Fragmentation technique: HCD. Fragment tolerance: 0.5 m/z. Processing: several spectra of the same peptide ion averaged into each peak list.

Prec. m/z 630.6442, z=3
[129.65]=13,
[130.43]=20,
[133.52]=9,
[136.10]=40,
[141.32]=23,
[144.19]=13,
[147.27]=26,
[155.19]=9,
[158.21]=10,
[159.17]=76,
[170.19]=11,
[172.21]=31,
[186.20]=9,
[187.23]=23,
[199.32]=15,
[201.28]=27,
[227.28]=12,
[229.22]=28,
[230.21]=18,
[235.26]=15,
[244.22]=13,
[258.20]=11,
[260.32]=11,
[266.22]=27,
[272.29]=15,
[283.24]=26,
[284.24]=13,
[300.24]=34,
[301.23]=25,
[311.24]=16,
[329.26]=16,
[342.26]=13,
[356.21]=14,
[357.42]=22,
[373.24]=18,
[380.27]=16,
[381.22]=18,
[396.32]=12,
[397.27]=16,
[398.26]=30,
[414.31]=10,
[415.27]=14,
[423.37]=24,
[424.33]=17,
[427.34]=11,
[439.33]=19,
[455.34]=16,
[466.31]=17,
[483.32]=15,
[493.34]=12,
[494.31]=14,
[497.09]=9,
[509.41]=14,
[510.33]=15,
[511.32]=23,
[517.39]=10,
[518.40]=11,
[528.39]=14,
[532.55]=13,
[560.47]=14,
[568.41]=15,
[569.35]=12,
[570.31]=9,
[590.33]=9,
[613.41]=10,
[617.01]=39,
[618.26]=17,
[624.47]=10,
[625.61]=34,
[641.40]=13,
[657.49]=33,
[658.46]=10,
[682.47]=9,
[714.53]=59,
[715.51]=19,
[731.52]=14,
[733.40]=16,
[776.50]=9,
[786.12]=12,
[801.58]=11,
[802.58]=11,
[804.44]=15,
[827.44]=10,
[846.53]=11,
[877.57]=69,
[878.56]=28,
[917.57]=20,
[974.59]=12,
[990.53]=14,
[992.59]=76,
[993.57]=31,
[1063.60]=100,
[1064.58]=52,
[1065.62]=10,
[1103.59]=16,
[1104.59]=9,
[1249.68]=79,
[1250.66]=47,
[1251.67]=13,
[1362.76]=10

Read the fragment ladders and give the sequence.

Precursor record: m/z 630.6442 | charge 3+ | neutral mass 1888.911 Da.

The y series goes from the C-terminus, and its starting value is water plus a proton (19.018):
y1 147.27: +128.25 = K/Q
y2 260.32: +113.05 = L/I
y3 423.37: +163.05 = Y
y4 560.47: +137.10 = H
y5 657.49: +97.02 = P
y6 714.53: +57.04 = G
y7 877.57: +163.04 = Y
y8 992.59: +115.02 = D
y9 1063.60: +71.01 = A
y10 1249.68: +186.08 = W
y11 1362.76: +113.08 = L/I
Remaining mass between the last y ion and MH+: 527.16 = an open gap

b fragments, read from the N-terminus, starting with one proton (1.007):
b2 172.21: +171.20 = possibly G + N
b3 300.24: +128.03 = K/Q
b4 415.27: +115.03 = D
b5 528.39: +113.12 = L/I
b6 641.40: +113.01 = L/I
b7 827.44: +186.04 = W

So far the sequence reads {171.20}(K/Q)DLLWADYGPHYL(K/Q), with masses in place of the unread parts. Leu and Ile weigh the same, so both are written L.

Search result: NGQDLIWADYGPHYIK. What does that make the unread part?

171.20 Da is NG, whose residues add up to 171.064.
The whole peptide comes to 1888.911 Da, against 1888.911 measured.

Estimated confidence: near certain, 99%
Matched peaks: 136.10 is immonium Y, 144.19 is a2, 147.27 is y1, 155.19 is b2-NH3, 159.17 is immonium W, 172.21 is b2, 260.32 is y2, 283.24 is b3-NH3, 300.24 is b3, 329.26 is y5(2+), 397.27 is b4-H2O, 398.26 is b4-NH3, 415.27 is b4, 423.37 is y3, 439.33 is y7(2+), 497.09 is y8(2+), 510.33 is b5-H2O, 511.32 is b5-NH3, 528.39 is b5, 532.55 is y9(2+), 560.47 is y4, 613.41 is a6, 625.61 is y10(2+), 641.40 is b6, 657.49 is y5, 658.46 is y5+i, 714.53 is y6, 715.51 is y6+i, 827.44 is b7, 877.57 is y7, 878.56 is y7+i, 992.59 is y8, 993.57 is y8+i, 1063.60 is y9, 1064.58 is y9+i, 1249.68 is y10, 1250.66 is y10+i, 1362.76 is y11